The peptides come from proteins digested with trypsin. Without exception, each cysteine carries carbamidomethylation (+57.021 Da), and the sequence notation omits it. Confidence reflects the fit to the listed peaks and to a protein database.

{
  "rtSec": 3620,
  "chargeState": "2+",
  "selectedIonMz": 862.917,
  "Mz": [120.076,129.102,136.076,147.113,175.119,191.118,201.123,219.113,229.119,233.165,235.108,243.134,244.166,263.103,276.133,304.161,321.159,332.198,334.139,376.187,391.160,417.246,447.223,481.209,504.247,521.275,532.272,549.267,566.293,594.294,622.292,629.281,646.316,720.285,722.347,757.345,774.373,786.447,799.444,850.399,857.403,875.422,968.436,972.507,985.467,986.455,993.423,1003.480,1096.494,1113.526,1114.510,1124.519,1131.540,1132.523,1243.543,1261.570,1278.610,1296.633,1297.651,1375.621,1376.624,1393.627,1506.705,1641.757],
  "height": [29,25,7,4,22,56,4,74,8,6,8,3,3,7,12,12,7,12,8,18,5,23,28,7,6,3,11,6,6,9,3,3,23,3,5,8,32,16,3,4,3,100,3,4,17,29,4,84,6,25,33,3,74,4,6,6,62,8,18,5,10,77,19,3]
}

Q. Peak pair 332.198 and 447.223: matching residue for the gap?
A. The separation is 115.025, consistent with aspartate (D) at residue mass 115.027.

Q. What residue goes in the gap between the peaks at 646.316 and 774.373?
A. Taking the difference yields 128.057, in agreement with glutamine (Q), residue mass 128.059.

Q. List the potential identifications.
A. AFLDFQQTQNDLER [0.99]

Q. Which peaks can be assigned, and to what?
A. 175.119 = y1; 191.118 = a2; 201.123 = int. LD-CO; 219.113 = b2; 229.119 = int. LD; 235.108 = int. DF-CO; 243.134 = int. LE; 263.103 = int. DF; 276.133 = int. FQ; 304.161 = y2; 332.198 = b3; 376.187 = int. FLD; 391.160 = int. DFQ; 417.246 = y3; 447.223 = b4; 504.247 = int. LDFQ; 532.272 = y4; 566.293 = a5; 594.294 = b5; 646.316 = y5; 722.347 = b6; 757.345 = y6-NH3; 774.373 = y6; 857.403 = y7-H2O; 875.422 = y7; 985.467 = y8-H2O; 986.455 = y8-NH3; 1003.480 = y8; 1113.526 = y9-H2O; 1114.510 = y9-NH3; 1131.540 = y9; 1261.570 = y10-NH3; 1278.610 = y10; 1375.621 = y11-H2O; 1393.627 = y11; 1506.705 = y12

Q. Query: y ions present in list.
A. y1, y2, y3, y4, y5, y6, y7, y8, y9, y10, y11 and y12.

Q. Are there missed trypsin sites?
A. No site was missed.

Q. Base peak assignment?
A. m/z 875.422: y7, the last 7 residues (TQNDLER), charge 1+.

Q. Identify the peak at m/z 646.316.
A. Assignment for m/z 646.316: y5, i.e. the last 5 residues (NDLER), charge 1+.